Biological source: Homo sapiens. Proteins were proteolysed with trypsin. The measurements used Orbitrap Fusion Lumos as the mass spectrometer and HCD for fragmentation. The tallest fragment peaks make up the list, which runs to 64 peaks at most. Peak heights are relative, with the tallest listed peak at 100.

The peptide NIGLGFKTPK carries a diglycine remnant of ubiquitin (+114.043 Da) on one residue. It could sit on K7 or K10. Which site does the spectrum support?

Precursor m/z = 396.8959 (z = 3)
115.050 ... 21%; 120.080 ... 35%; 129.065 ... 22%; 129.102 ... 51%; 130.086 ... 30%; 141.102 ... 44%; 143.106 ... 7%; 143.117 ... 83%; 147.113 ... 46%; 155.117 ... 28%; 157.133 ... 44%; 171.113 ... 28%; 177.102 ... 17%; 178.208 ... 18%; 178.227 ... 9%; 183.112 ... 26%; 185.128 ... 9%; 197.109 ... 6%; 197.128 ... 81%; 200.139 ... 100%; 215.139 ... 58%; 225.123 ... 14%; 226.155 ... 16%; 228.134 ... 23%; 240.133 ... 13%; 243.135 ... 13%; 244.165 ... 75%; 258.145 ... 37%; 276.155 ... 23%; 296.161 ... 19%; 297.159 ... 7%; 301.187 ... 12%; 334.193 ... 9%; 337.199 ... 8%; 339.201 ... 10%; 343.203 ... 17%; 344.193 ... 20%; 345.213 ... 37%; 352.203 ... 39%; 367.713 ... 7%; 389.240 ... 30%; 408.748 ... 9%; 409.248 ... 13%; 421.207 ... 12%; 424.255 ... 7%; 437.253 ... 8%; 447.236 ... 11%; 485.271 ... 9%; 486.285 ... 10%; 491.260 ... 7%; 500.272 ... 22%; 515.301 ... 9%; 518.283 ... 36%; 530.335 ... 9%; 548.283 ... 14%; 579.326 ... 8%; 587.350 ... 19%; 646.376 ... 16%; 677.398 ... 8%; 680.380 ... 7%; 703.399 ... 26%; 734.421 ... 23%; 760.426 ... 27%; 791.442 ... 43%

When tested against y1 at 147.113, y2 at 244.165 and y3 at 345.213, the placement at K7 holds and the placement at K10 does not. So it is K7: NIGLGFK[+114.0429]TPK.

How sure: firm
Fragment matches: imm. F (120.08), y1-18 (129.10), y1-17 (130.09), y1 (147.11), a2 (200.14), y2-18 (226.16), b2 (228.13), y2 (244.17), y3 (345.21), y5^2 (367.71), b5-18 (437.25), int GFK[+114.0429] (447.24), int FK[+114.0429]T (491.26), int GFK[+114.0429]T (548.28), y4 (587.35), y5 (734.42), y6 (791.44)